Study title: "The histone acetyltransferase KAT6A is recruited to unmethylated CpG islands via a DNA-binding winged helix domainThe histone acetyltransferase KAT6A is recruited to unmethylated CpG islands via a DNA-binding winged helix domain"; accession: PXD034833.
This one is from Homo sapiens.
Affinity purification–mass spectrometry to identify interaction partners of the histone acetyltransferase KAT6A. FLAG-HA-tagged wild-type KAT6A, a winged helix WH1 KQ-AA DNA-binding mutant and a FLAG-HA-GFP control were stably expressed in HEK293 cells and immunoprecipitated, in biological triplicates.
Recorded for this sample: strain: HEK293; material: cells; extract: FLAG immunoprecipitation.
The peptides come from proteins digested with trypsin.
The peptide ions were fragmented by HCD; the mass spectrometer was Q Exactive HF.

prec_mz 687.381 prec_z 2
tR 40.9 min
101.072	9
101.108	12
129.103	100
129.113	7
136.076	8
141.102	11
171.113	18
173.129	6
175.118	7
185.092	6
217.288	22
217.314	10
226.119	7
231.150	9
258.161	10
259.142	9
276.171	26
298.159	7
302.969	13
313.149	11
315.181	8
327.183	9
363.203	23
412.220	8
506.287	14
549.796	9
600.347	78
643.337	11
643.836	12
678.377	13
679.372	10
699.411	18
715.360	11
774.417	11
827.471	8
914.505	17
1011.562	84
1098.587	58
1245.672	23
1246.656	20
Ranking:
#1 KFSPSQVPVQTR (prob. 99%)
Modified residues: none
Bond coverage: 9 of 11
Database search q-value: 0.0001
Order not shown by the fragments: P8-Q10
Annotation:
101.072	9 = immonium Q
101.108	12 = a1
129.103	100 = ?
129.113	7 = immonium R
136.076	8 = ?
141.102	11 = ?
171.113	18 = ?
173.129	6 = ?
175.118	7 = y1
185.092	6 = SP internal
217.288	22 = ?
217.314	10 = ?
226.119	7 = ?
231.150	9 = ?
258.161	10 = b2-H2O
259.142	9 = b2-NH3
276.171	26 = b2
298.159	7 = ?
302.969	13 = ?
313.149	11 = PSQ internal
315.181	8 = ?
327.183	9 = ?
363.203	23 = b3
412.220	8 = PSQV internal
506.287	14 = y9^2
549.796	9 = b10^2
600.347	78 = y5
643.337	11 = ?
643.836	12 = ?
678.377	13 = p-H2O^2
679.372	10 = ?
699.411	18 = y6
715.360	11 = ?
774.417	11 = b7
827.471	8 = y7
914.505	17 = y8
1011.562	84 = y9
1098.587	58 = b10
1245.672	23 = y11
1246.656	20 = ?